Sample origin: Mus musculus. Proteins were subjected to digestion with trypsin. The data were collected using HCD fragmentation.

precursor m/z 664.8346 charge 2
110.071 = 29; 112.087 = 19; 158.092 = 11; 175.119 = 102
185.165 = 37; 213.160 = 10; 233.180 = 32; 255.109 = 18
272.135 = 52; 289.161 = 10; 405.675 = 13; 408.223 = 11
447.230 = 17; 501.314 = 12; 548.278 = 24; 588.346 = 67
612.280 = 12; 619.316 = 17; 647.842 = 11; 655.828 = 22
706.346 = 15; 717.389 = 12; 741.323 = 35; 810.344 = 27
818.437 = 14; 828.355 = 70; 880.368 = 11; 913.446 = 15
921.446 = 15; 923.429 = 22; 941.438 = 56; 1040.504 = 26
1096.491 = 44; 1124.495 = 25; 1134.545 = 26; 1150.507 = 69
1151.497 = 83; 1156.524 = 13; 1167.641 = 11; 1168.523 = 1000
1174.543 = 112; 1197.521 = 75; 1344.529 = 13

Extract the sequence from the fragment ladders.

The precursor ion at m/z 664.8346 carries charge 2+, so its neutral mass is 1327.655 Da.

Start at 19.018 (water plus a proton) and follow the y series from the C-terminus:
y1 175.119: +156.101 = R
y2 289.161: +114.042 = N
y4 501.314: +212.153 = perhaps L/I + V (order unknown)
y5 588.346: +87.032 = S
y6 717.389: +129.043 = E
y7 818.437: +101.048 = T
y8 921.446: +103.009 = C
From the final y ion to the full peptide (MH+): 407.22 = C with the terminal +304.21

Starting from a proton (1.007), the b series reads from the N-terminus:
b1 408.223: +407.216 = C with the terminal +304.21
b3 612.280: +204.057 = perhaps G + M(+15.99) (order unknown)
b4 741.323: +129.043 = E
b5 828.355: +87.032 = S
b6 941.438: +113.083 = L/I
b7 1040.504: +99.066 = V
From the last b ion up to MH+ less water: 270.15 = perhaps N + R (order unknown)

The assignment is [TMTpro]-CCTESLVNR, and calculation gives its mass as 1327.655 Da. The masses do not tell L from I, so that choice is not read from the ladders.

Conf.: secure
Interpreted peaks:
* 112.087 = immonium R-NH3
* 158.092 = y1-NH3
* 175.119 = y1
* 272.135 = y2-NH3
* 289.161 = y2
* 408.223 = b1
* 501.314 = y4
* 588.346 = y5
* 612.280 = b3
* 655.828 = p-H2O^2+
* 717.389 = y6
* 741.323 = b4
* 810.344 = b5-H2O
* 818.437 = y7
* 828.355 = b5
* 913.446 = a6
* 921.446 = y8
* 923.429 = b6-H2O
* 941.438 = b6
* 1040.504 = b7